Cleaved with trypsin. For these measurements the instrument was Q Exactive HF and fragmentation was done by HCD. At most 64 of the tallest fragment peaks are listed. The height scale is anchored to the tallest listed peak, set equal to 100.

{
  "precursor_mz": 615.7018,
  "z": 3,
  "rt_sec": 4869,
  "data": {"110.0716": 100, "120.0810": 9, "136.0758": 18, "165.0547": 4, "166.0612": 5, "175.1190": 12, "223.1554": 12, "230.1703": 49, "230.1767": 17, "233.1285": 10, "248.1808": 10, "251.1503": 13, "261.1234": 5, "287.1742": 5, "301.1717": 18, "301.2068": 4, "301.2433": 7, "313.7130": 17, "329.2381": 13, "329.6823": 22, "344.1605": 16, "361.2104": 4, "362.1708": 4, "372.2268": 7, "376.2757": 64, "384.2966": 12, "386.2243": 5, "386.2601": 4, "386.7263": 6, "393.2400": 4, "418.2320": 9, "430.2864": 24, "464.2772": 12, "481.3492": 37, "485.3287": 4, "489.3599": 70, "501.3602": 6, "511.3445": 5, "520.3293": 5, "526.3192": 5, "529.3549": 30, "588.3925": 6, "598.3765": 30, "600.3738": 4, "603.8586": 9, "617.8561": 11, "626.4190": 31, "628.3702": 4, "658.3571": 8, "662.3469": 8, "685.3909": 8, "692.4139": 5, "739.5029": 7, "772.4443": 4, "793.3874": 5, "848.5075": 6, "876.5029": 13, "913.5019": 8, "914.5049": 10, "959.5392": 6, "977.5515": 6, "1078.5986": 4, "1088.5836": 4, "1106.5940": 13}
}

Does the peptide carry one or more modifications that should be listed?
Yes, the following: a TMT 6/10/11-plex tag on the N-terminus and a TMT 6/10/11-plex tag on K12.

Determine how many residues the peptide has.
The peptide has 12 residues.

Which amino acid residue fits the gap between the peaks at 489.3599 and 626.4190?
The step is 137.0591; histidine (H) has residue mass 137.0589 and matches it.

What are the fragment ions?
y1 (376.2757) | y2 (489.3599) | y3 (626.4190) | y3^2+ (313.7130) | y4 (739.5029) | b1 (329.2381) | b2 (430.2864) | b3 (529.3549) | b6 (876.5029) | b7 (977.5515) | b8 (1106.5940) | b3-H2O (511.3445) | b4-H2O (598.3765) | b7-H2O (959.5392) | b8-H2O (1088.5836) | a1 (301.2433) | a3 (501.3602) | a6 (848.5075) | a8 (1078.5986) | internal-IH-CO (223.1554) | internal-PY-CO (233.1285) | internal-IH (251.1503) | internal-PY (261.1234) | internal-PYT-H2O (344.1605) | internal-PYT (362.1708) | H immonium (110.0716) | Y immonium (136.0758) | whole tag (230.1703)

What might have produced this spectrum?
(+229.16)-VTVSPYTEIHLK(+229.16), confident
Apparently also in the isolation window: (+229.16)-MGPLGLDHMASSIER [z=3] - y1 (175.1190) | b2 (418.2320) | b4 (628.3702) | y6 (662.3469) | b5 (685.3909) | y7 (793.3874) | b7 (913.5019)